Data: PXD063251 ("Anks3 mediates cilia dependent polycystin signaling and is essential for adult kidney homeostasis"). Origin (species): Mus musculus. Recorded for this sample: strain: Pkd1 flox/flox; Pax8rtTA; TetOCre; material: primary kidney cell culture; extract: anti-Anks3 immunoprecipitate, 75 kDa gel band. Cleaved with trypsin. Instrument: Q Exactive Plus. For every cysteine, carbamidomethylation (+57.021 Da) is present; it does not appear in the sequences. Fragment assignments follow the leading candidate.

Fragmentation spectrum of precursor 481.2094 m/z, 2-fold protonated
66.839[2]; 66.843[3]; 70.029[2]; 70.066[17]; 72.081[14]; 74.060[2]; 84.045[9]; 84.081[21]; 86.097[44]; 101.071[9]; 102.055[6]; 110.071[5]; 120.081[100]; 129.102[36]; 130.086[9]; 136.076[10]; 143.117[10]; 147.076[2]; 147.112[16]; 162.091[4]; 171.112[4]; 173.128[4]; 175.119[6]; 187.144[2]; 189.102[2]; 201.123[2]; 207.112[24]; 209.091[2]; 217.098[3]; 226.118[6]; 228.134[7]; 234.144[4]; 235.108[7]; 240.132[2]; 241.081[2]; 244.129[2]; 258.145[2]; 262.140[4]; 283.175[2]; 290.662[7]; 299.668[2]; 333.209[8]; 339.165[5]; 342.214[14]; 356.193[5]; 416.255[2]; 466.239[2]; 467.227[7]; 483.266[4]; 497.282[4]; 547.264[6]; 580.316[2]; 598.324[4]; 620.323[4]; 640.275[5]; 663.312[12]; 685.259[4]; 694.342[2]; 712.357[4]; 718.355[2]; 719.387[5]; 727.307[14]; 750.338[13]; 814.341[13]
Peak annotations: [(72.081, "V immonium"), (84.081, "K-NH3 immonium"), (120.081, "F immonium"), (129.102, "y1-H2O"), (130.086, "y1-NH3"), (147.112, "y1"), (207.112, "a2"), (217.098, "b2-H2O"), (235.108, "b2"), (333.209, "y3"), (640.275, "y5"), (663.312, "y6-CH4SO"), (727.307, "y6"), (750.338, "y7-CH4SO"), (814.341, "y7")]
Matches:
  FSSCM[Oxidation]SVK, probability 99%
Formula: C39H64N10O14S2 | Theoretical neutral mass: 960.4045 Da | Mass error: -0.3 ppm | Intensity explained: 53% | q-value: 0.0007 | Protein's organism: Mus musculus | Neutral mass: 960.404 Da | Specificity: one end was not made by the enzyme